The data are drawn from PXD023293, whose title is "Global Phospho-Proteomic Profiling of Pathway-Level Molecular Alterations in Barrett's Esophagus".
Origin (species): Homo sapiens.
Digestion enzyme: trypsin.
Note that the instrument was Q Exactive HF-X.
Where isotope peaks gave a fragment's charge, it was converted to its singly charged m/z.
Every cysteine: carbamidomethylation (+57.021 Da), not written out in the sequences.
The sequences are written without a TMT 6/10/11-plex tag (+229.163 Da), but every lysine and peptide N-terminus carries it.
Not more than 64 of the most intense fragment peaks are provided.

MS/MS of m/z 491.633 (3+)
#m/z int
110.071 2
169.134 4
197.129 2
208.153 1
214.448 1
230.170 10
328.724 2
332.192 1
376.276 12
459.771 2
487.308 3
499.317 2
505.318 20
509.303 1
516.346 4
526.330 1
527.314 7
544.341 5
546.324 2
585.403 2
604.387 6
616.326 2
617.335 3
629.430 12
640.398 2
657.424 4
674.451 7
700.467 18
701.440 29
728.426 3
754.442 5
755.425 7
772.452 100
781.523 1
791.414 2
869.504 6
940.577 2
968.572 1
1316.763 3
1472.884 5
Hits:
#1 RGTLDPVEK, secure, 99%
Mods: only the fixed ones
Elemental formula: C59[13C]8H115N15[15N]2O19
From protein: Heat shock cognate 71 kDa protein (HSPA8, P11142)
Location: 311-319
Neutral mass: 1471.877 Da
Cleavage: one end was not made by the enzyme
Residues the ladder does not order: R1-T3
Ion assignments:
169.134	int. PV-CO
197.129	int. PV
230.170	intact tag
376.276	y1+
487.308	y2-H2O+
505.318	y2+
516.346	a3+
526.330	b3-H2O+
527.314	b3-NH3+
544.341	b3+
604.387	y3+
629.430	a4+
640.398	b4-NH3+
657.424	b4+
701.440	y4+
754.442	b5-H2O+
755.425	b5-NH3+
772.452	b5+
869.504	b6+
940.577	a7+
968.572	b7+
1472.884	parent+